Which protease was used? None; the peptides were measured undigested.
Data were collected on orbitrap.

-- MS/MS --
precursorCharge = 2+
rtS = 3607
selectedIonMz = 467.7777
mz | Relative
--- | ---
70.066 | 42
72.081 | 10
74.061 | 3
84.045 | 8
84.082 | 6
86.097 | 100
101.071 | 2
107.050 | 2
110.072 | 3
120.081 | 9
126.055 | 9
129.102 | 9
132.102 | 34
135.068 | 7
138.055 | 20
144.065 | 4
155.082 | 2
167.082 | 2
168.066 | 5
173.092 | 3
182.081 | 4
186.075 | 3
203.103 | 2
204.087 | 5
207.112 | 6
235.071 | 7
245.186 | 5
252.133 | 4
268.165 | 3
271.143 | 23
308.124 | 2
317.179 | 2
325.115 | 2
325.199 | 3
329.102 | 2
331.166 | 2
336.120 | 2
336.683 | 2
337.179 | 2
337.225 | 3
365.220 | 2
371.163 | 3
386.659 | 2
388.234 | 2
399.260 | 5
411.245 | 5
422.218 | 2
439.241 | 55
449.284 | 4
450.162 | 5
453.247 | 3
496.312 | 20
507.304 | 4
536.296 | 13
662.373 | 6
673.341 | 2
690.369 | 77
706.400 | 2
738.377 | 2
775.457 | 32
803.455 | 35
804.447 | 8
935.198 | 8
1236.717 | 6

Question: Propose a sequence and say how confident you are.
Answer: RPANPPGLL (0.99)

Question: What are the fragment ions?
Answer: 70.07 [imm(P)], 86.10 [imm(L/I)], 132.10 [y1], 155.08 [int(PG)], 245.19 [y2], 252.13 [int(PPG)], 268.17 [int(PGL)], 317.18 [b6²⁺], 325.20 [b3], 336.68 [b7-H2O²⁺], 337.18 [b7-NH3²⁺], 365.22 [int(PPGL)], 399.26 [y4], 411.25 [a4], 422.22 [b4-NH3], 439.24 [b4], 496.31 [y5], 536.30 [b5], 662.37 [a7], 673.34 [b7-NH3], 690.37 [b7], 775.46 [a8], 803.46 [b8]

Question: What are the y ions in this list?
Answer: y1, y2, y4 and y5.

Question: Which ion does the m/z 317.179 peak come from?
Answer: m/z 317.179 is identified as b6²⁺, representing the first 6 residues (RPANPP), charge 2+.

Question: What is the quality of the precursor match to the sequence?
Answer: Calculated m/z 467.7771 implies an error of +1.3 ppm.

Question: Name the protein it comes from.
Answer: Myosin-14 (MYH14, Q7Z406), residues 543 to 551.